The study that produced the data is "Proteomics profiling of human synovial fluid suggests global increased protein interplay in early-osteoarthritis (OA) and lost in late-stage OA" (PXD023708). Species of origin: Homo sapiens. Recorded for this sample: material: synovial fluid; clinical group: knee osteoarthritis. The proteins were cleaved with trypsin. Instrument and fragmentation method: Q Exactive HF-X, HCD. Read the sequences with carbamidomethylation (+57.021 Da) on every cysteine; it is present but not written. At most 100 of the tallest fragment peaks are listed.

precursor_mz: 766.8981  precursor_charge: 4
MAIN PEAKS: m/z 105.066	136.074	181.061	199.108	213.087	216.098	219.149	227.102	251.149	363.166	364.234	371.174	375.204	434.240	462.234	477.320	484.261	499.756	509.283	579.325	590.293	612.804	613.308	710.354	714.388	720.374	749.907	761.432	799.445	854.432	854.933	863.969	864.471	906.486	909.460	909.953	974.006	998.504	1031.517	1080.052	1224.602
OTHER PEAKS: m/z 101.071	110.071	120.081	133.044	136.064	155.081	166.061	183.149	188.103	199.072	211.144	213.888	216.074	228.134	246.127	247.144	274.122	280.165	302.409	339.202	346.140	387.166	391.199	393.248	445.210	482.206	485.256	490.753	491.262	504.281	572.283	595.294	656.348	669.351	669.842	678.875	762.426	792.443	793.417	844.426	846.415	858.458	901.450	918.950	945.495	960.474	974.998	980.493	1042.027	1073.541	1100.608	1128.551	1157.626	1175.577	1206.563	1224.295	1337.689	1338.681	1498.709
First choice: IHILPSMNPDGYEVAAAQGPNKPGYLVGR [secure]
Mods: none
Calculated mass: 3063.5600 Da
Precursor mass error: +1.1 ppm
Intensity explained: 29%
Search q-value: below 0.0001
Protein's organism: Homo sapiens
Marked peaks: 101.071 = imm(Q) | 110.071 = imm(H) | 136.074 = imm(Y) | 251.149 = b2+ | 364.234 = b3+ | 477.320 = b4+ | 579.325 = y11++ | 669.842 = b12++ | 678.875 = y13++ | 714.388 = y14++ | 720.374 = y21+++ | 749.907 = y15++ | 761.432 = y7+ | 792.443 = b7+ | 799.445 = y16++ | 846.415 = b16-NH3++ | 854.933 = b16++ | 863.969 = y17++ | 864.471 = y17++ isotope | 906.486 = b8+ | 945.495 = y18++ | 974.006 = y19++ | 1031.517 = b20++ | 1080.052 = y21++ | 1100.608 = y10+ | 1128.551 = y22-NH3++ | 1157.626 = y11+ | 1175.577 = b11+
Likely also present: SQFVQPICLPEPGSTFPAGHK/3 at m/z 766.39, with 216.098 = b2+ | 363.166 = b3+ | 462.234 = b4+ | 509.283 = y5+ | 590.293 = b5+ | 656.348 = y6+ | 844.426 = y8+ | 901.450 = y9+ | 998.504 = y10+ | 1073.541 = b9+ | 1224.602 = y12+ | 1337.689 = y13+